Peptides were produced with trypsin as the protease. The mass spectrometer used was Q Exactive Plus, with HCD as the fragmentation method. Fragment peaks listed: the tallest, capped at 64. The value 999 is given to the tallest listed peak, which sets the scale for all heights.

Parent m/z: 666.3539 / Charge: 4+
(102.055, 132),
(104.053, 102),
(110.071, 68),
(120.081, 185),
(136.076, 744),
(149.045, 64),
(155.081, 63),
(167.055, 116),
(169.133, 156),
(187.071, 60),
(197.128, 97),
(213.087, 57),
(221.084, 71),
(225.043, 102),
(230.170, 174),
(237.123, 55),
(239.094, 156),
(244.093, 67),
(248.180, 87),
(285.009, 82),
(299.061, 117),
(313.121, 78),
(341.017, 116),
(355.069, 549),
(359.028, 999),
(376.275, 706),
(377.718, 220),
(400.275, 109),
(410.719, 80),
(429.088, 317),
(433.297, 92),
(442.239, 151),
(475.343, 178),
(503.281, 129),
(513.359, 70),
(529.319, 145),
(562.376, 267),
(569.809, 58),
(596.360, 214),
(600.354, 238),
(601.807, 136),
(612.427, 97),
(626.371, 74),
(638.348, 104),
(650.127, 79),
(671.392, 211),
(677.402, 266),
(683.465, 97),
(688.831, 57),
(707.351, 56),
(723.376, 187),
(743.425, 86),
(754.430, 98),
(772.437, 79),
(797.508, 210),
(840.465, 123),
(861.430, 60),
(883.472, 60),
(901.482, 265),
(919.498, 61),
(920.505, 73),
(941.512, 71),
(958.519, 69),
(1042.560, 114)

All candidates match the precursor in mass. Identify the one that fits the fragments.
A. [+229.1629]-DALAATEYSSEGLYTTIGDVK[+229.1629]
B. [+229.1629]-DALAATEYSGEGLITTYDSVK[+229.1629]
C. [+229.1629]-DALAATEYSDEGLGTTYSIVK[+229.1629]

The answer is [+229.1629]-DALAATEYSGEGLITTYDSVK[+229.1629], option B. The counts of b and y ions that match are 7 for A, 12 for B and 7 for C.

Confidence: almost certain, 99%
Peak annotations: immonium E at 102.055 | immonium Y at 136.076 | tag ion at 230.170 | internal GEG at 244.093 | y(1) at 376.275 | y(2) at 475.343 | b(3) at 529.319 | y(3) at 562.376 | y(8)-NH3++ at 569.809 | b(4) at 600.354 | b(5) at 671.392 | y(4) at 677.402 | b(6)-H2O at 754.430 | b(6) at 772.437 | y(5) at 840.465 | b(7)-H2O at 883.472 | b(7) at 901.482 | y(6) at 941.512 | y(7) at 1042.560